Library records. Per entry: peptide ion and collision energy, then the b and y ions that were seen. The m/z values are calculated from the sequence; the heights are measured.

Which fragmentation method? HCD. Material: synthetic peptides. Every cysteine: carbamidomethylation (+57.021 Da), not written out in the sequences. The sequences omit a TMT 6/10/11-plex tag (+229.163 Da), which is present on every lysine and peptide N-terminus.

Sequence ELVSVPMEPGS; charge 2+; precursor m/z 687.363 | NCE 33
x:163.071 | y:6 | ion:y2 / x:260.124 | y:100 | ion:y3 / x:359.213 | y:6 | ion:b1
x:472.297 | y:8 | ion:b2 / x:571.365 | y:20 | ion:b3 / x:617.260 | y:8 | ion:y6
x:658.397 | y:43 | ion:b4 / x:757.466 | y:63 | ion:b5 / x:854.518 | y:2 | ion:b6
x:985.559 | y:10 | ion:b7 / x:1114.602 | y:27 | ion:b8

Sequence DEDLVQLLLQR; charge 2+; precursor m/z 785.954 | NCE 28
x:175.119 | y:34 | ion:y1 / x:303.178 | y:8 | ion:y2 / x:345.197 | y:29 | ion:b1
x:416.262 | y:11 | ion:y3 / x:474.240 | y:18 | ion:b2 / x:589.267 | y:100 | ion:b3
x:642.430 | y:11 | ion:y5 / x:702.351 | y:25 | ion:b4 / x:770.488 | y:23 | ion:y6
x:801.419 | y:38 | ion:b5 / x:869.557 | y:15 | ion:y7 / x:929.478 | y:29 | ion:b6
x:982.641 | y:72 | ion:y8 / x:1042.562 | y:19 | ion:b7 / x:1097.668 | y:10 | ion:y9
x:1155.646 | y:30 | ion:b8 / x:1226.710 | y:14 | ion:y10 / x:1268.730 | y:16 | ion:b9
x:1396.788 | y:14 | ion:b10

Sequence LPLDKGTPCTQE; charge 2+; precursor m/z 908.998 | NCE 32
x:343.254 | y:66 | ion:b1 / x:377.167 | y:3 | ion:y3 / x:440.307 | y:2 | ion:b2
x:537.197 | y:2 | ion:y4 / x:541.852 | y:2 | ion:b6²⁺ / x:553.391 | y:4 | ion:b3
x:592.376 | y:21 | ion:b7²⁺ / x:634.250 | y:26 | ion:y5 / x:668.418 | y:38 | ion:b4
x:720.918 | y:15 | ion:b9²⁺ / x:735.298 | y:3 | ion:y6 / x:737.874 | y:11 | ion:y11²⁺
x:771.442 | y:15 | ion:b10²⁺ / x:835.471 | y:25 | ion:b11²⁺ / x:1025.676 | y:4 | ion:b5
x:1082.697 | y:6 | ion:b6 / x:1149.577 | y:36 | ion:y8 / x:1183.745 | y:20 | ion:b7
x:1264.604 | y:8 | ion:y9 / x:1377.688 | y:3 | ion:y10 / x:1440.828 | y:4 | ion:b9
x:1474.741 | y:100 | ion:y11

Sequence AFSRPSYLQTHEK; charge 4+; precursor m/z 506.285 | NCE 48
x:301.207 | y:38 | ion:b1 / x:321.692 | y:18 | ion:y3²⁺ / x:346.208 | y:20 | ion:b4²⁺
x:376.276 | y:92 | ion:y1 / x:394.734 | y:4 | ion:b5²⁺ / x:438.250 | y:35 | ion:b6²⁺
x:448.276 | y:27 | ion:b2 / x:505.318 | y:100 | ion:y2 / x:519.782 | y:36 | ion:b7²⁺
x:535.308 | y:18 | ion:b3 / x:576.324 | y:19 | ion:b8²⁺ / x:640.353 | y:17 | ion:b9²⁺
x:642.377 | y:16 | ion:y3 / x:691.409 | y:5 | ion:b4 / x:743.425 | y:5 | ion:y4

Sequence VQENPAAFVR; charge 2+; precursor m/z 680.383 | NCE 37
x:175.119 | y:71 | ion:y1 / x:274.187 | y:8 | ion:y2 / x:329.239 | y:50 | ion:b1
x:421.256 | y:8 | ion:y3 / x:457.297 | y:29 | ion:b2 / x:492.293 | y:7 | ion:y4
x:563.330 | y:4 | ion:y5 / x:586.340 | y:33 | ion:b3 / x:660.383 | y:39 | ion:y6
x:700.383 | y:100 | ion:b4 / x:774.426 | y:40 | ion:y7 / x:797.435 | y:7 | ion:b5
x:868.473 | y:31 | ion:b6 / x:903.468 | y:22 | ion:y8 / x:939.510 | y:56 | ion:b7
x:1031.527 | y:65 | ion:y9 / x:1086.578 | y:25 | ion:b8

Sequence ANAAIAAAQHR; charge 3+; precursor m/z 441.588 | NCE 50
x:175.119 | y:35 | ion:y1 / x:301.207 | y:31 | ion:b1 / x:312.178 | y:9 | ion:y2
x:415.250 | y:100 | ion:b2 / x:440.236 | y:5 | ion:y3 / x:486.287 | y:89 | ion:b3
x:511.274 | y:8 | ion:y4 / x:557.324 | y:40 | ion:b4 / x:582.311 | y:8 | ion:y5
x:653.348 | y:8 | ion:y6 / x:670.409 | y:3 | ion:b5

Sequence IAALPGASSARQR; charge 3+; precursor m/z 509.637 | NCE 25
x:175.119 | y:40 | ion:y1 / x:303.178 | y:10 | ion:y2 / x:309.178 | y:4 | ion:y5²⁺
x:343.254 | y:26 | ion:b1 / x:352.694 | y:6 | ion:y6²⁺ / x:388.212 | y:5 | ion:y7²⁺
x:414.291 | y:8 | ion:b2 / x:465.249 | y:40 | ion:y9²⁺ / x:485.328 | y:49 | ion:b3
x:521.791 | y:9 | ion:y10²⁺ / x:557.310 | y:9 | ion:y11²⁺ / x:592.828 | y:74 | ion:y12²⁺
x:598.413 | y:100 | ion:b4 / x:612.867 | y:23 | ion:b11²⁺ / x:617.348 | y:6 | ion:y5
x:676.896 | y:53 | ion:b12²⁺ / x:704.380 | y:8 | ion:y6 / x:752.487 | y:14 | ion:b6
x:823.524 | y:7 | ion:b7 / x:832.438 | y:6 | ion:y8 / x:929.491 | y:8 | ion:y9

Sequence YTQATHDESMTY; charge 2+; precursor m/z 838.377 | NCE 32
x:182.081 | y:3 | ion:y1 / x:283.129 | y:9 | ion:y2 / x:393.234 | y:8 | ion:b1
x:466.245 | y:18 | ion:b6²⁺ / x:494.281 | y:7 | ion:b2 / x:523.759 | y:99 | ion:b7²⁺
x:588.280 | y:82 | ion:b8²⁺ / x:622.340 | y:24 | ion:b3 / x:631.796 | y:100 | ion:b9²⁺
x:693.377 | y:45 | ion:b4 / x:697.316 | y:10 | ion:b10²⁺ / x:747.840 | y:8 | ion:b11²⁺
x:794.425 | y:78 | ion:b5 / x:882.330 | y:4 | ion:y7 / x:931.484 | y:11 | ion:b6
x:983.378 | y:2 | ion:y8 / x:1046.510 | y:13 | ion:b7 / x:1175.553 | y:5 | ion:b8
x:1262.585 | y:2 | ion:b9

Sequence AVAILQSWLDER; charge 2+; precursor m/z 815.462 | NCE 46
x:175.119 | y:58 | ion:y1 / x:301.207 | y:62 | ion:b1 / x:304.162 | y:100 | ion:y2
x:400.276 | y:46 | ion:b2 / x:419.188 | y:4 | ion:y3 / x:471.313 | y:77 | ion:b3
x:532.273 | y:3 | ion:y4 / x:584.397 | y:46 | ion:b4 / x:697.481 | y:17 | ion:b5
x:718.352 | y:2 | ion:y5 / x:805.384 | y:3 | ion:y6 / x:825.540 | y:6 | ion:b6
x:912.572 | y:3 | ion:b7 / x:1046.526 | y:3 | ion:y8 / x:1230.648 | y:4 | ion:y10

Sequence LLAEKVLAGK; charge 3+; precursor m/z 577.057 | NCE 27
x:343.254 | y:25 | ion:b1 / x:433.297 | y:26 | ion:y2 / x:456.338 | y:11 | ion:b2
x:504.334 | y:45 | ion:y3 / x:507.342 | y:25 | ion:b5²⁺ / x:527.375 | y:8 | ion:b3
x:537.376 | y:40 | ion:y6²⁺ / x:556.876 | y:85 | ion:b6²⁺ / x:601.897 | y:23 | ion:y7²⁺
x:613.418 | y:100 | ion:b7²⁺ / x:617.418 | y:38 | ion:y4 / x:637.416 | y:25 | ion:y8²⁺
x:648.936 | y:48 | ion:b8²⁺ / x:656.418 | y:12 | ion:b4 / x:693.958 | y:52 | ion:y9²⁺
x:716.487 | y:14 | ion:y5